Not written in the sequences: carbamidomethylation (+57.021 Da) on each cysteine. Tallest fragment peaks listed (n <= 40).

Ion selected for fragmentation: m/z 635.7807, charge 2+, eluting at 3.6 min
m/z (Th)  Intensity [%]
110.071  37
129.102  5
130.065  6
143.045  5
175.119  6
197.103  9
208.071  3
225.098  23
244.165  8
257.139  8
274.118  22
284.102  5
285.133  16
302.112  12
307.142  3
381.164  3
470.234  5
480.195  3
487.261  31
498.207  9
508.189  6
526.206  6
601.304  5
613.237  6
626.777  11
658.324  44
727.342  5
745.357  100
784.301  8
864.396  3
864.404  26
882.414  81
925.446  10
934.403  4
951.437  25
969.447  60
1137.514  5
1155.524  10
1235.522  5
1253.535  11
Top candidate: DWSHSGNPGASR
Confidence in the match: near certain
Mods: none
Chemical formula: C52H75N19O19
Intensity explained: 85%
Cleavages seen: 8 of 11
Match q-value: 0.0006
Measured neutral mass: 1269.547 Da
Order not shown by the fragments: P8-S11
Labelled peaks: 175.119 y1 +R | 487.261 y5 | 601.304 y6 +N | 658.324 y7 +G | 745.357 y8 +S | 882.414 y9 +H | 969.447 y10 +S | 1155.524 y11 +W | 302.112 b2 +DW | 526.206 b4 +SH | 613.237 b5 +S | 784.301 b7 +GN | 470.234 y5-17 | 727.342 y8-18 | 864.404 y9-18 | 951.437 y10-18 | 1137.514 y11-18 | 284.102 b2-18 | 508.189 b4-18 | 274.118 a2 | 498.207 a4 | 626.777 prec-18^2+ | 197.103 int(SH-28) | 225.098 int(SH) | 110.071 imm H

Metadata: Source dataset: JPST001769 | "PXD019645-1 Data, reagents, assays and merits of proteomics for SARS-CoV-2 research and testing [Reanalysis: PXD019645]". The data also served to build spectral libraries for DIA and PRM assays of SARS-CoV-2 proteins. The protein sample was treated with trypsin for digestion. MS/MS acquired on Orbitrap Fusion Lumos.